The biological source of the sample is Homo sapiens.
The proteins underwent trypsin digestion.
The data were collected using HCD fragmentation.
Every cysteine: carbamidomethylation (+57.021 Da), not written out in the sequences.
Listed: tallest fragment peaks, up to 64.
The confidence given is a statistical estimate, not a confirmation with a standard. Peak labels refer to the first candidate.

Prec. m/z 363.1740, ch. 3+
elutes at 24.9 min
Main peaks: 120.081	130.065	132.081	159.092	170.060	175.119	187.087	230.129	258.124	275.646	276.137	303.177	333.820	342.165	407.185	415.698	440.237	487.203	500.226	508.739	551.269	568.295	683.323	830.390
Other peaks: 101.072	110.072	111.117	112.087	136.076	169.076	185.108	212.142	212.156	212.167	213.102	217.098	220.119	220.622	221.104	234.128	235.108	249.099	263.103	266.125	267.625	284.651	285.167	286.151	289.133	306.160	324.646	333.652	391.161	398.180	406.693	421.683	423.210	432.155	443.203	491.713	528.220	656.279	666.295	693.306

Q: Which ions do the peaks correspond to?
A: Imm-Q 101.072 | Imm-H 110.072 | Imm-R-NH3 112.087 | Imm-F 120.081 | Imm-W 159.092 | y1+ 175.119 | y3++ 220.622 | a2+ 230.129 | int FD-CO 235.108 | b2+ 258.124 | int FD 263.103 | int QH 266.125 | y4-NH3++ 276.137 | y4++ 284.651 | y2-H2O+ 285.167 | y2-NH3+ 286.151 | y2+ 303.177 | y5-NH3++ 333.652 | y5++ 342.165 | int FDQ 391.161 | y6-H2O++ 406.693 | y6-NH3++ 407.185 | y6++ 415.698 | y3-NH3+ 423.210 | y3+ 440.237 | y7-NH3++ 500.226 | y7++ 508.739 | int FDQH 528.220 | y4-NH3+ 551.269 | y4+ 568.295 | y5-NH3+ 666.295 | y5+ 683.323 | y6+ 830.390

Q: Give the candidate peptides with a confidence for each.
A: AWFDQHQR (confidence 99%)

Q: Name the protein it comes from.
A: Zinc finger protein 789 (ZNF789, Q5FWF6), residues 214 to 221.

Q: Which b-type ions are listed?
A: b2.

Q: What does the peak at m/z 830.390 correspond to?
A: The ion at m/z 830.390 is y6+, corresponding to the last 6 residues (FDQHQR), charge 1+.